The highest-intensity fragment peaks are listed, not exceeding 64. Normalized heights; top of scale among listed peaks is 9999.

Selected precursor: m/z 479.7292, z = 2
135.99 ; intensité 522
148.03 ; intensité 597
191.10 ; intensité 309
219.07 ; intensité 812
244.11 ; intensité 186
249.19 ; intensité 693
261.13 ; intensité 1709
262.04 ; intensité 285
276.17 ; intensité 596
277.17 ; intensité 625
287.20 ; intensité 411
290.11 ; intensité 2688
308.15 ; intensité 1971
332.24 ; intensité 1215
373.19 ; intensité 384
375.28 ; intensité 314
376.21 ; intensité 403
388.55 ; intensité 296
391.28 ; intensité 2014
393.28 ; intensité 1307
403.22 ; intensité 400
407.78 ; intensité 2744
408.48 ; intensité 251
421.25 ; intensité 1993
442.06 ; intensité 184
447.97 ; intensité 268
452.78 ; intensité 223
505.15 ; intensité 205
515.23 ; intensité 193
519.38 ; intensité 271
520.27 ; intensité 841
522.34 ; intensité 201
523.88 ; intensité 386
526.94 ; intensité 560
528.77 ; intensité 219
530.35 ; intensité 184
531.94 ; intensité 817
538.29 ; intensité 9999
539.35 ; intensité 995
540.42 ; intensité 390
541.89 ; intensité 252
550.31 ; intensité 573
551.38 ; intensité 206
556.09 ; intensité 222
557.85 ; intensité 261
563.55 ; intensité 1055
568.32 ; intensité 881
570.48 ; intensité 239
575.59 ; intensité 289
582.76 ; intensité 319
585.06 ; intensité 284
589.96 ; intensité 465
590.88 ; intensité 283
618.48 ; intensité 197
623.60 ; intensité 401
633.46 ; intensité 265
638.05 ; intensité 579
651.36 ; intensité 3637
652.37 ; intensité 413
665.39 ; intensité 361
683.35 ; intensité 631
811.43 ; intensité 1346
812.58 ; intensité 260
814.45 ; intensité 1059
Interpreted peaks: 148.03 [y1 +E]; 276.17 [y2 +K]; 391.28 [y3 +D]; 538.29 [y4 +F]; 651.36 [y5 +L]; 814.45 [y6 +Y]; 407.78 [y6^2+]; 308.15 [b3 +GSY]; 421.25 [b4 +L]; 568.32 [b5 +F]; 683.35 [b6 +D]; 811.43 [b7 +K]; 373.19 [y3-H2O]; 520.27 [y4-H2O]; 633.46 [y5-H2O]; 290.11 [b3-H2O]; 403.22 [b4-H2O]; 550.31 [b5-H2O]; 665.39 [b6-H2O]; 393.28 [a4]; 539.35 [y4 M+1]; 551.38 [b5-H2O M+1]; 652.37 [y5 M+1]; 812.58 [b7 M+1]
Match: GSYLFDKE
Confidence in the match: 0.99
Competing matches: none in contention
Modifications: none | Chemical formula: C44H63N9O15 | Error: -0.5 ppm | Explained intensity: 68% | Backbone bonds with an ion: 6 of 7 | From protein: Probable acetylornithine aminotransferase, mitochondrial (arg1, O74548)

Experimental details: The sample comes from Schizosaccharomyces pombe OY26. Sample conditions: strain: oy26; material: whole cell lysate; extract: in-gel digest with GluC. Proteolysis was carried out with Glu-C. Instrument: LTQ Orbitrap Elite (fragmentation by CID). The fragment scans are low resolution (about ±0.5 m/z).